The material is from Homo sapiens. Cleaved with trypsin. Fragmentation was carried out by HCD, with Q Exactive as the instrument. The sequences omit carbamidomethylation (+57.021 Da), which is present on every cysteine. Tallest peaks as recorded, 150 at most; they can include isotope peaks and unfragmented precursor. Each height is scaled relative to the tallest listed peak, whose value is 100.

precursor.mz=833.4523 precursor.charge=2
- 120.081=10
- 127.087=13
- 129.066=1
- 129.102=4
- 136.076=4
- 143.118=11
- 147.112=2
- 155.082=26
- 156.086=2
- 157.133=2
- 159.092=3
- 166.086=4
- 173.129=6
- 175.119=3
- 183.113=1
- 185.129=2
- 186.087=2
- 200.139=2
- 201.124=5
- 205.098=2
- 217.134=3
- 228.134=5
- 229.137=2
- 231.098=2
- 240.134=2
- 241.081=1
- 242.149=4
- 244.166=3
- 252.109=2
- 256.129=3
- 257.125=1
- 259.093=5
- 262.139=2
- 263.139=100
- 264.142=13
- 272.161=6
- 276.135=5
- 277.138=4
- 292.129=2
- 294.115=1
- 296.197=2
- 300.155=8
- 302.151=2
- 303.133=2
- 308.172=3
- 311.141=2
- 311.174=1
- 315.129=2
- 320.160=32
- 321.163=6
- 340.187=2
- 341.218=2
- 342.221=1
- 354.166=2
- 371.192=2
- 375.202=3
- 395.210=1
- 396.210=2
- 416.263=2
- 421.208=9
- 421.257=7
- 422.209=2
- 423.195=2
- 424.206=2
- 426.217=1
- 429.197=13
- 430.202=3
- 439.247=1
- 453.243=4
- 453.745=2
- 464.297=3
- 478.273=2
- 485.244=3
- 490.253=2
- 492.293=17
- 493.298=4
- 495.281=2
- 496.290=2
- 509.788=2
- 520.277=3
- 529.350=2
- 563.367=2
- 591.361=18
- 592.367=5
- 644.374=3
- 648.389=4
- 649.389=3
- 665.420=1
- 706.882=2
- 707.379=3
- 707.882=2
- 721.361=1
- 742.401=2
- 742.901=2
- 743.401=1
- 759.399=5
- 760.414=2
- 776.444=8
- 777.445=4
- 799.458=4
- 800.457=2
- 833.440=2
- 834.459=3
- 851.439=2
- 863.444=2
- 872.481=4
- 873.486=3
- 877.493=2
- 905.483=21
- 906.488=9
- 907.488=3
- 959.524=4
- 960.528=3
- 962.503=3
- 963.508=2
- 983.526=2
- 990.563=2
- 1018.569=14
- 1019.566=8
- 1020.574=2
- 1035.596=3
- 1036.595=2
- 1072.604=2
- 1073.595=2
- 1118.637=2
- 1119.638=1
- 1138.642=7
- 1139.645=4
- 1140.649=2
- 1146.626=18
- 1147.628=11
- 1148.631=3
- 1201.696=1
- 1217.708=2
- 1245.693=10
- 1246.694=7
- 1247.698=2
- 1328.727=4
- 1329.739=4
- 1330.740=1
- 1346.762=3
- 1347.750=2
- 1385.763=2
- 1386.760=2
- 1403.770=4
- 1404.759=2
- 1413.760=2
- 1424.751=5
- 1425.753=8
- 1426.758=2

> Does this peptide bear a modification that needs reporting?
No, nothing to report.

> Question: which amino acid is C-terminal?
Phenylalanine, written F.

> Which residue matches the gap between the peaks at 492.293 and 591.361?
The match is valine (V): gap 99.068, residue mass 99.068.

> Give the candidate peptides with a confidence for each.
AIVHAVGQELQVTGPF - 0.99

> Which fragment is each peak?
F immonium (120.081), int GP-CO (127.087), int GP (155.082), int GP isotope (156.086), a2 (157.133), y1 (166.086), int VT-CO (173.129), int VT-H2O (183.113), b2 (185.129), int GQ (186.087), int QV-CO (200.139), int VT (201.124), int QV (228.134), int QV isotope (229.137), int LQ (242.149), int TGP (256.129), y2 (263.139), y2 isotope (264.142), y3-H2O (302.151), int VHA (308.172), int GQE (315.129), y3 (320.160), y3 isotope (321.163), int LQV (341.218), int QEL (371.192), y4 (421.208), b4 (421.257), y4 isotope (422.209), b9++ (453.243), b9++ isotope (453.745), a5 (464.297), b5 (492.293), b5 isotope (493.298), b10++ (509.788), y5 (520.277), a6 (563.367), b6 (591.361), b6 isotope (592.367), b7 (648.389), b7 isotope (649.389), b15-NH3++ (742.401), b15-NH3++ isotope (742.901), b15-NH3++ 2nd isotope (743.401), b8 (776.444), b8 isotope (777.445), a9 (877.493), b9 (905.483), b9 isotope (906.488), b9 2nd isotope (907.488), b10 (1018.569), b10 isotope (1019.566), b10 2nd isotope (1020.574), a11 (1118.637), a11 isotope (1119.638), b11 (1146.626), b11 isotope (1147.628), b11 2nd isotope (1148.631), a12 (1217.708), b12 (1245.693), b12 isotope (1246.694), b12 2nd isotope (1247.698), b13-H2O (1328.727), b13-H2O isotope (1329.739), b13-H2O 2nd isotope (1330.740), b14-H2O (1385.763), b14-H2O isotope (1386.760), b14 (1403.770)

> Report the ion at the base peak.
m/z 263.139, ion y2, the last 2 residues (PF), charge 1+.

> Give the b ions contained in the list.
b2, b4, b5, b6, b7, b8, b9, b10, b11, b12 and b14.

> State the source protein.
Multifunctional protein CAD (CAD, P27708), residues 1184 to 1199.

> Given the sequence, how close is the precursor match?
The expected m/z is 833.4516, making the error +0.9 ppm.